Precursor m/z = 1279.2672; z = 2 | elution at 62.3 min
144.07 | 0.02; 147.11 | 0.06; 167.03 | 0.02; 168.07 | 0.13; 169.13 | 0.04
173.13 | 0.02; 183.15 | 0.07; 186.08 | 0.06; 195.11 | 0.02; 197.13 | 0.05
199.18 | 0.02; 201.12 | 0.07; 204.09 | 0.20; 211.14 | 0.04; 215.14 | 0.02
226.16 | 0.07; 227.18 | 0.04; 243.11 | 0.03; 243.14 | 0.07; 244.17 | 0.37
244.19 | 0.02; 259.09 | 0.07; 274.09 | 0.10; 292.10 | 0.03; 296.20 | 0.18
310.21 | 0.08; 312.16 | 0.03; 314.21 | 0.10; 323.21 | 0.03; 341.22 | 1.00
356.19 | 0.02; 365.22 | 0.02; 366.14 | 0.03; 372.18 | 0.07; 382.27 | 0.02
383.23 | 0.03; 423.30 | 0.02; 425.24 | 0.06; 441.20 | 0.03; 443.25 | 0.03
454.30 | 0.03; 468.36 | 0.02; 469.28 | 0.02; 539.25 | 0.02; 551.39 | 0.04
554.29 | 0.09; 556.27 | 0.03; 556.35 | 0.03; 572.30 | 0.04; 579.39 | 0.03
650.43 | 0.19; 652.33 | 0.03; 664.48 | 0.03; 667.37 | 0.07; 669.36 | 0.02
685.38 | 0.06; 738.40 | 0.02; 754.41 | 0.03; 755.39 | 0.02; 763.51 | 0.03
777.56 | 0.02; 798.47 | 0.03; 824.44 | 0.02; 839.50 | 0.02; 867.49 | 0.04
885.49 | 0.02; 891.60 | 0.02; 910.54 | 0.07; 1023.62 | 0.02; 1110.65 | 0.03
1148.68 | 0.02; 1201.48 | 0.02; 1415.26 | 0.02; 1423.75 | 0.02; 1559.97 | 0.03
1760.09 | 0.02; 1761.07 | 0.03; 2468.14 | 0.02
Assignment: LSLLEELSLAENQLLKLPVLPPK, probability 98%
Modifications: none
Formula: C119H205N27O34
Calculated mass: 2556.5142 Da
Error: +2.2 ppm
Intensity explained: 68%
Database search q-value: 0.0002
Organism: Homo sapiens
Residues whose order the peaks leave open: L1-S2, L4-E6, A10-L15, P18-V19
Peaks accounted for: 341.22 y3 | 244.17 y2 | 650.43 y6 | 296.20 b3-H2O | 314.21 b3 | 310.21 internal LPV | 667.37 b6-H2O | 372.18 internal LEE | 183.15 internal LP-CO | 259.09 internal EE | 243.14 internal LE | 226.16 y2-H2O | 201.12 b2 | 147.11 y1 | 685.38 b6 | 197.13 internal PV | 169.13 internal PV-CO | 211.14 internal LP | 227.18 internal LL | 867.49 b8-H2O | 763.51 y7 | 1559.97 y14 | 323.21 y3-H2O | 454.30 y4 | 243.11 internal NQ | 443.25 internal SLLE | 798.47 b7 | 173.13 a2 | 891.60 y8 | 1423.75 b13-NH3 | 1148.68 b21-H2O++ | 423.30 internal LPVL | 1760.09 y16 | 199.18 internal LL-CO | 215.14 internal LE-CO | 468.36 internal LLKL | 195.11 internal PP | 885.49 b8 | 469.28 internal NQLL

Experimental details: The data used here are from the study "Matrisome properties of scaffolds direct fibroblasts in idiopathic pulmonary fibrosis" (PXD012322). Taxonomy: Homo sapiens. The study compares decellularized lung scaffolds from healthy donors and idiopathic pulmonary fibrosis (IPF) patients for biomechanics and matrisome composition. Healthy primary lung fibroblasts were repopulated onto both scaffold types in heavy SILAC medium and followed for up to 9 days, so newly made (heavy) proteins could be told apart from preexisting scaffold (light) proteins. Experimental condition: clinical group: healthy. The digestion used trypsin. The measurements used Q Exactive as the mass spectrometer and HCD for fragmentation.